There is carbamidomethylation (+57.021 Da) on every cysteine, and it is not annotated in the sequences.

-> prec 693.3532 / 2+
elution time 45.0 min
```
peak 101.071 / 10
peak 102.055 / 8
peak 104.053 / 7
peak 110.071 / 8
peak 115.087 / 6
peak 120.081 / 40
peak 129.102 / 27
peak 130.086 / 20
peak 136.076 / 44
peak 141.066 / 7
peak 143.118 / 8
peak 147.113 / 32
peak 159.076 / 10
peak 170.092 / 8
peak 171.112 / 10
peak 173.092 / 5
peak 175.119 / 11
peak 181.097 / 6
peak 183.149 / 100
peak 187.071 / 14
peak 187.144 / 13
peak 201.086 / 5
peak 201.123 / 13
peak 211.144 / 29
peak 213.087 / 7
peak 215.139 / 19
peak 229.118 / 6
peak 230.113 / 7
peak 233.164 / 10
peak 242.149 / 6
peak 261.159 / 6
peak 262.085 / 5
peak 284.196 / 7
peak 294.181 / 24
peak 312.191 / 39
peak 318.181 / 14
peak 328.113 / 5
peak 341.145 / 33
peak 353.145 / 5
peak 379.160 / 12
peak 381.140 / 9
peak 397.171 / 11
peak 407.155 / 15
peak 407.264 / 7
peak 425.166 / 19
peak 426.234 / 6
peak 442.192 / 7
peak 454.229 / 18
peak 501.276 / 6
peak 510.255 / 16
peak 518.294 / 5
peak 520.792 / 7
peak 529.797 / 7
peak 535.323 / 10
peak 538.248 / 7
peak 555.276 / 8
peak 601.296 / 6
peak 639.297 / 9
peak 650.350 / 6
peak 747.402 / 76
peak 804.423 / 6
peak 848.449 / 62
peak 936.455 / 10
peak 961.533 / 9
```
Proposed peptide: (pyro)-QDTPITPDQLFK, probability 0.99
PTMs: cyclisation to pyroglutamate on the N-terminus; Elemental formula: C63H96N14O21; Calculated mass: 1384.6874 Da; Mass error: +3.2 ppm; Matched intensity: 53%; Protein match: Transcription termination/antitermination protein NusA (nusA, A3DE47); Position in protein: 363-374; Measured neutral mass: 1384.692 Da
Fragment annotation:
immonium Q	101.071
immonium F	120.081
y1-18	129.102
y1-17	130.086
y1	147.113
y2	294.181
internal TPI	312.191
b3	328.113
internal PDQ	341.145
a4	397.171
b4-18	407.155
y3	407.264
b4	425.166
internal TPDQ	442.192
internal PDQL	454.229
a5	510.255
y4-17	518.294
y9-18(2+)	520.792
y9(2+)	529.797
y4	535.323
b5	538.248
internal PDQLF	601.296
b6	639.297
y5	650.350
y6	747.402
y7	848.449
y8	961.533

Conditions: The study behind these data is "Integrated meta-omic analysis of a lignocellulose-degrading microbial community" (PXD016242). Protease used: trypsin. Which instrument and fragmentation? Q Exactive and HCD.